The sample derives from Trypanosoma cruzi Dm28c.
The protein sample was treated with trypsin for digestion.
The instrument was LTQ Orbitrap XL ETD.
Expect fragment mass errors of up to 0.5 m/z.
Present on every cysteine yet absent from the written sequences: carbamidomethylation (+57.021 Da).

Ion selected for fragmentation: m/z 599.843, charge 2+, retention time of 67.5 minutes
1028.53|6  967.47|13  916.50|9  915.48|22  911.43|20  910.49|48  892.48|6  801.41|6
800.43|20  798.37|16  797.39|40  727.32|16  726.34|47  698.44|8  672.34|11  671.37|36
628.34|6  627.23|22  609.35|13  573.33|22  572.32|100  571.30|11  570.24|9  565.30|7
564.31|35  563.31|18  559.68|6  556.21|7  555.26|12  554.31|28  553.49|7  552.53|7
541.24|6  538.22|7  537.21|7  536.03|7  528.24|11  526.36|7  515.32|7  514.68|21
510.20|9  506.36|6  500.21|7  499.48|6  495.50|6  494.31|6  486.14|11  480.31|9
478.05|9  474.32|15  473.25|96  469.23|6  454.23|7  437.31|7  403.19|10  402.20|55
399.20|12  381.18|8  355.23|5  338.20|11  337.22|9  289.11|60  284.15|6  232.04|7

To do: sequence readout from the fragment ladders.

Precursor (2+) at m/z 599.843: neutral mass 1197.671 Da.

y ladder as read from the C-terminus, with water plus a proton (19.018) as the base:
y2 232.04: +213.02 = a gap that may be G + R, or N + V (this step gives no order)
y3 289.11: +57.07 = G
y4 402.20: +113.09 = L/I
y5 473.25: +71.05 = A
y6 572.32: +99.07 = V
y7 671.37: +99.05 = V
y8 800.43: +129.06 = E
y9 915.48: +115.05 = D
y10 1028.53: +113.05 = L/I
Spacing between the final y ion and MH+: 170.15 = a gap that may be A + V, or G + L/I (this step gives no order)

b ladder, read from the N-terminal end, beginning with a proton (1.007):
b? 284.15: +283.14 = a gap that may be P + W (this step gives no order)
b? 399.20: +115.05 = D
b? 528.24: +129.04 = E
b? 627.23: +98.99 = V
b? 726.34: +99.11 = V
b? 797.39: +71.05 = A
b? 910.49: +113.10 = L/I
b? 967.47: +56.98 = G
Taking water and the last b ion from MH+ leaves 213.20 = a gap that may be G + R, or N + V (this step gives no order)

So far the sequence reads <gap 170.15>LDEVVALG<gap 213.02>, with masses in place of the unread parts. L is written for L/I.

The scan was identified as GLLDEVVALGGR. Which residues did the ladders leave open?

170.15 Da is GL, whose residues add up to 170.106.
213.02 Da is GR, whose residues add up to 213.123.
Calculated mass 1197.672 Da; observed 1197.671 Da.

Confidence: 0.99
Fragment ions:
y2: 232.04
b3: 284.15
y3: 289.11
b4-H2O: 381.18
b4: 399.20
y4: 402.20
y4 isotope: 403.19
y5: 473.25
y5 isotope: 474.32
a5: 500.21
b5-H2O: 510.20
y10++: 514.68
b5: 528.24
y6-H2O: 554.31
y11++: 571.30
y6: 572.32
y6 isotope: 573.33
b6-H2O: 609.35
b6: 627.23
b6 isotope: 628.34
y7: 671.37
y7 isotope: 672.34
a7: 698.44
b7: 726.34
b7 isotope: 727.32
b8: 797.39
b8 isotope: 798.37
y8: 800.43
y8 isotope: 801.41
b9-H2O: 892.48
b9: 910.49
b9 isotope: 911.43
y9: 915.48
y9 isotope: 916.50
b10: 967.47
y10: 1028.53